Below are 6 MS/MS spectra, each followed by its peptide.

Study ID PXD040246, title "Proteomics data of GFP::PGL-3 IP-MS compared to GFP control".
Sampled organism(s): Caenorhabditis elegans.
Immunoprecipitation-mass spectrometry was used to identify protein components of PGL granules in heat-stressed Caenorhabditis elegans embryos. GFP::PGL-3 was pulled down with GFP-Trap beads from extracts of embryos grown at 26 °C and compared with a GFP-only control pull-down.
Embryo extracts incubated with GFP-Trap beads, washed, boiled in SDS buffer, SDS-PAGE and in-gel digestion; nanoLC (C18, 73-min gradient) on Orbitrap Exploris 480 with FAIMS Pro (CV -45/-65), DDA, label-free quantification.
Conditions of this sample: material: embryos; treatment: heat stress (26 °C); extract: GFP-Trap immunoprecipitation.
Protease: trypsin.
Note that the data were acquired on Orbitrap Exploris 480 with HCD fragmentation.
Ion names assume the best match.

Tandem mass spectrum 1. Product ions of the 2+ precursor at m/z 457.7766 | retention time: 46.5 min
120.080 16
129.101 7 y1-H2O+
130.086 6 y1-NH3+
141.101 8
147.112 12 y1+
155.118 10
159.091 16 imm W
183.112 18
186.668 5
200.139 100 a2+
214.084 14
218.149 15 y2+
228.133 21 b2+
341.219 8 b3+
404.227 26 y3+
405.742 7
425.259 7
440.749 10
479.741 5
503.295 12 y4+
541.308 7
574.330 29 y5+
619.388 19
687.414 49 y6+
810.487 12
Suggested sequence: NLLAVWAK
Confidence: firm, 99%
PTMs: none
Mass error: +0.1 ppm
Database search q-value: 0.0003
Precursor neutral mass: 913.539 Da

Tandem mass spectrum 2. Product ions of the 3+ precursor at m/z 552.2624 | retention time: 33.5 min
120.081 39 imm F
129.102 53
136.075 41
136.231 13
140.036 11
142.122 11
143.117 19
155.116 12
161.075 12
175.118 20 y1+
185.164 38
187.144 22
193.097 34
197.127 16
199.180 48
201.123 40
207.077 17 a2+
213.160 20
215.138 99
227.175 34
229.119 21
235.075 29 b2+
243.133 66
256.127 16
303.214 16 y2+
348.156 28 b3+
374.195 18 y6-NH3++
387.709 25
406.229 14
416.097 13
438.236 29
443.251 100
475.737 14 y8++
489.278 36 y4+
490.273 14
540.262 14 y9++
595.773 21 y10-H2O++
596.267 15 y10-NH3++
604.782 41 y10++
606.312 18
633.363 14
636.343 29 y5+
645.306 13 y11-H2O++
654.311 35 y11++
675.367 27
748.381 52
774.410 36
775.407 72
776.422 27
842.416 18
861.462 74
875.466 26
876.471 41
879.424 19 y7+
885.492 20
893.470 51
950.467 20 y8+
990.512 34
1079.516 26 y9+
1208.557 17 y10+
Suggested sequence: M[+15.9949]SIVEEADQFGEKR
Confidence: firm, 99%
PTMs: oxidation on M1
Mass error: -0.9 ppm
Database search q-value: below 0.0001
Precursor neutral mass: 1653.765 Da

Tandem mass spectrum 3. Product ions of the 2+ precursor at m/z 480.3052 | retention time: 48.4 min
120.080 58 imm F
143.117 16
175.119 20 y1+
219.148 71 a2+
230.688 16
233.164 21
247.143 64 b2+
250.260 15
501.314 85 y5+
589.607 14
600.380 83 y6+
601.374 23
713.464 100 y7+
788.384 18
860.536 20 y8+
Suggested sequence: VFIVGVGLR
Confidence: firm, 99%
PTMs: none
Mass error: -0.6 ppm
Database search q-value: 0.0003
Precursor neutral mass: 958.596 Da

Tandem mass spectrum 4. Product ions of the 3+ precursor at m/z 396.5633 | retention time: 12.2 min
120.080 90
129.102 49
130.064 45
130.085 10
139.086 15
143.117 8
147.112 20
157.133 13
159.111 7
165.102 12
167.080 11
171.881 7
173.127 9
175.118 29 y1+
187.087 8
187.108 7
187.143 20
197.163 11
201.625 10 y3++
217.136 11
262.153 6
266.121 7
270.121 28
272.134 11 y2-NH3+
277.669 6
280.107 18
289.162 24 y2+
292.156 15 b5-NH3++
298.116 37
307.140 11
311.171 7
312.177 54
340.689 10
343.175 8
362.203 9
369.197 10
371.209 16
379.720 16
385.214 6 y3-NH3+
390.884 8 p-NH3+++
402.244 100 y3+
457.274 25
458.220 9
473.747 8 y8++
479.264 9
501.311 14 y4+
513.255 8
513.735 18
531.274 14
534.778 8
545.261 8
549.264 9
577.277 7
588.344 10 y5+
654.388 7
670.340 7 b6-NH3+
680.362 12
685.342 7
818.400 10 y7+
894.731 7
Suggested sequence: KIKDDSVLNR
Confidence: firm, 99%
PTMs: none
Mass error: +0.9 ppm
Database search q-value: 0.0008
Precursor neutral mass: 1186.668 Da

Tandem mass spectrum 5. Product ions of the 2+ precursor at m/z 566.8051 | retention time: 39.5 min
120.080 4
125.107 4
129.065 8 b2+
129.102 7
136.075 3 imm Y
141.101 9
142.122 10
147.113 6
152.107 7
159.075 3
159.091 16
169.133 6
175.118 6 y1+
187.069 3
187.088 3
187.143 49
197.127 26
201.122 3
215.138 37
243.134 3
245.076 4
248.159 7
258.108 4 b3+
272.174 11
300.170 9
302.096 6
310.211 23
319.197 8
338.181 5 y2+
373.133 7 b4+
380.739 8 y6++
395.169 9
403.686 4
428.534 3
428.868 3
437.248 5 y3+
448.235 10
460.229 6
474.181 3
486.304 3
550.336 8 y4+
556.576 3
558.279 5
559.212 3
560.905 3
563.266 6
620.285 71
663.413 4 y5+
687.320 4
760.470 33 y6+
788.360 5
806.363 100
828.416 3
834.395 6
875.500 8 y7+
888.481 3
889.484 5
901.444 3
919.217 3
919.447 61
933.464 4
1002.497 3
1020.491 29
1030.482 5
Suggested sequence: AGEDPLLVYR
Confidence: good, 90%
PTMs: none
Mass error: +2.8 ppm
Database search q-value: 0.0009
Precursor neutral mass: 1131.596 Da

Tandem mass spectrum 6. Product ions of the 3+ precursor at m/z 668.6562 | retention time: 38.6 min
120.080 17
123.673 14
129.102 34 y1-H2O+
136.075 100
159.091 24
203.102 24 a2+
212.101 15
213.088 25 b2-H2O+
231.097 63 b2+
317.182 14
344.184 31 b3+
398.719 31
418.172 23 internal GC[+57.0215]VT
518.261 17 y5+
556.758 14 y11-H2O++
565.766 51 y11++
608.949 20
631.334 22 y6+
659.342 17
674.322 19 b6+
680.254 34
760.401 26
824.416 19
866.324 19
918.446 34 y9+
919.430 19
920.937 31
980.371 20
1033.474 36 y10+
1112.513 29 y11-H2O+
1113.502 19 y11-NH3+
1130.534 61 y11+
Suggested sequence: TEIIGC[+57.0215]VTPDGTEINAGEK
Confidence: good, 90%
PTMs: carbamidomethylation on C6
Mass error: -2.5 ppm
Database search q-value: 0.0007
Precursor neutral mass: 2002.947 Da